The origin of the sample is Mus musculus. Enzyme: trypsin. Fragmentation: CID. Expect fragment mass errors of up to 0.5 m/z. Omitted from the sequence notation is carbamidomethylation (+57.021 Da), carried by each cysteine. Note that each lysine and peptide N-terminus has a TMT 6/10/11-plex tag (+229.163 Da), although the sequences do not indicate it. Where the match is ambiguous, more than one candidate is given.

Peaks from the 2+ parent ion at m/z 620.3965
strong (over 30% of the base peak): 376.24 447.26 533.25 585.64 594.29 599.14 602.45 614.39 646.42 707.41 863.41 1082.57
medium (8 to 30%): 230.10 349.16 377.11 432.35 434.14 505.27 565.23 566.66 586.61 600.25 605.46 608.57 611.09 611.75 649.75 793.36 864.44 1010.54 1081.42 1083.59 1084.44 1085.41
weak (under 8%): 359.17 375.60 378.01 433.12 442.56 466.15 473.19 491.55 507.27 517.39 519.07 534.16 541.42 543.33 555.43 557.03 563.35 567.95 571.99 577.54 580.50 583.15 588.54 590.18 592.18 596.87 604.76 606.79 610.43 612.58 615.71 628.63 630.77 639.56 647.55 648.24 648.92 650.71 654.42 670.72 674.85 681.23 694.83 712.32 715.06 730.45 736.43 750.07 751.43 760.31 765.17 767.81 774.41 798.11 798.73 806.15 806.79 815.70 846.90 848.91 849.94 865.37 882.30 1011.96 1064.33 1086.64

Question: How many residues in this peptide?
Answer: It contains 7 residues.

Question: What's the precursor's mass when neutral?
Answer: In daltons, 1238.778, from (m/z − 1.00728) × 2.

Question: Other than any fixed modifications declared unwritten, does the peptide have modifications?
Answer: Negative.

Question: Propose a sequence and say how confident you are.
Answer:
- FGVLFAK 99%

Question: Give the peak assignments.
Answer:
mz,ion
376.24,y1
594.29,y3
707.41,y4
533.25,b3
646.42,b4
863.41,y6
447.26,y2
793.36,b5
434.14,b2
505.27,a3
349.16,a1
432.35,y6++
647.55,b4 isotope
534.16,b3 isotope
359.17,y1-NH3

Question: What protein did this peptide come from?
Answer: GTPase-activating Rap/Ran-GAP domain-like protein 3 (Garnl3, Q3V0G7), residues 228 to 234.

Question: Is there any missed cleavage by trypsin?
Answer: There are none.

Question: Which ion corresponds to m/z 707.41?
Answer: The peak at m/z 707.41 is y4: the last 4 residues (LFAK), charge 1+.